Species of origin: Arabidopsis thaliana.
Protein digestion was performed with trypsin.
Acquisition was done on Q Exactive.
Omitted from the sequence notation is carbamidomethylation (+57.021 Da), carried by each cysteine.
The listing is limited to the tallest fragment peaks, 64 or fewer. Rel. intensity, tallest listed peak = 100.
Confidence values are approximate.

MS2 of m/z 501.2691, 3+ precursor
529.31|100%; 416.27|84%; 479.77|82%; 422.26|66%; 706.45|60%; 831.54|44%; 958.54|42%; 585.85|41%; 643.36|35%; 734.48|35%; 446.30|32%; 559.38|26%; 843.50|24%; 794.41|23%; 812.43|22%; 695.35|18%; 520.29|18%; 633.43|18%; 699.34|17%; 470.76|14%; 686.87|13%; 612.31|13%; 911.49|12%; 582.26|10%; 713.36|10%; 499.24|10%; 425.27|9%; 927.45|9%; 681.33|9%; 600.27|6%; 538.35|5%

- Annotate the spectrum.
  446.30 = y(4), 559.38 = y(5), 706.45 = y(6), 843.50 = y(7), 422.26 = y(7)^2, 958.54 = y(8), 479.77 = y(8)^2, 529.31 = y(9)^2, 585.85 = y(10)^2, 643.36 = y(11)^2, 686.87 = y(12)^2, 470.76 = y(8)-H2O^2

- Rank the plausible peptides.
  ESDLVDHFISLVK 99%